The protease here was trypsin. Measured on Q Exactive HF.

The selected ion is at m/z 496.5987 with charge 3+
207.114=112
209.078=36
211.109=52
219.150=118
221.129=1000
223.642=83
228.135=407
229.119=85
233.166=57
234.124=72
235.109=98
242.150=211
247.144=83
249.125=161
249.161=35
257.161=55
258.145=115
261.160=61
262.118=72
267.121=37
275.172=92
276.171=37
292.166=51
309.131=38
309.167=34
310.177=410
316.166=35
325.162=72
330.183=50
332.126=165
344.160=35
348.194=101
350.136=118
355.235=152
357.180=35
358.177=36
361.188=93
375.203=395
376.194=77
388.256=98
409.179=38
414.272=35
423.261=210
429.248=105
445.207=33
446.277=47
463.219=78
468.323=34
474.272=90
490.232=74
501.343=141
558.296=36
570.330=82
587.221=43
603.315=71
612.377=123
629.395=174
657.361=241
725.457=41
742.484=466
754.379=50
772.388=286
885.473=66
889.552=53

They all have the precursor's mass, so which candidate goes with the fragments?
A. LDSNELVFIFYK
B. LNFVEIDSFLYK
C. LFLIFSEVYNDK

Candidate B: LNFVEIDSFLYK. Matched b and y fragment ions: 3 for A, 10 for B and 1 for C.

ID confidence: 0.99
Interpreted peaks:
* 211.109 = b2-NH3
* 228.135 = b2
* 292.166 = y2-H2O
* 310.177 = y2
* 330.183 = internal SFL-H2O
* 332.126 = internal DSF-H2O
* 348.194 = internal SFL
* 350.136 = internal DSF
* 358.177 = b3-NH3
* 361.188 = internal NFV
* 375.203 = b3
* 423.261 = y3
* 446.277 = a4
* 463.219 = internal IDSF
* 474.272 = b4
* 490.232 = internal NFVE
* 570.330 = y4
* 603.315 = b5
* 657.361 = y5
* 754.379 = y6-H2O
* 772.388 = y6
* 885.473 = y7
Probably co-isolated: TFLQLLQK, 2+, precursor 495.80. Ions: b2 249.125, y2 275.172, y3 388.256, y4 501.343, y5 629.395, y6 742.484, y7 889.552